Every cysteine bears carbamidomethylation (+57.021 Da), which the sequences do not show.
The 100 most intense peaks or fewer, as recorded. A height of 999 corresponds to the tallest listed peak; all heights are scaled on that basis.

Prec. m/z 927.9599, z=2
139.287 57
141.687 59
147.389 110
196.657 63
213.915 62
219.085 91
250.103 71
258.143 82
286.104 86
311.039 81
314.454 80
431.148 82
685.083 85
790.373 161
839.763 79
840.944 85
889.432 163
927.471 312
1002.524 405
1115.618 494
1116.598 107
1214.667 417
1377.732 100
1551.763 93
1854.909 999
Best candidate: SSESSYVILVNREDEK
P(correct): 90%
Calculated mass: 1853.9007 Da
Precursor error: +2.5 ppm
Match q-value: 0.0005
Protein: Endoribonuclease Dicer (LOC113498214, A0A7E5W011)
Location: 905-920
Protein's organism: Trichoplusia ni
Precursor neutral mass: 1853.905 Da
Identified fragments:
y2-H2O 258.14
b3-H2O 286.10
y6 790.37
y7 889.43
y8 1002.52
y9 1115.62
y10 1214.67
y11 1377.73
prec 1854.91

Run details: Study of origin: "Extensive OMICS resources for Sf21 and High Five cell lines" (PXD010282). Organisms in this study: Spodoptera frugiperda and Trichoplusia ni. Sample conditions: strain: High Five; material: cells; extract: tryptic peptides, high pH reversed-phase prefractionated; method: MaxQuant Andromeda peak list, HCD FTMS. The peptides come from proteins digested with trypsin. Fragments with a clear isotope pattern were recalculated as singly charged ions.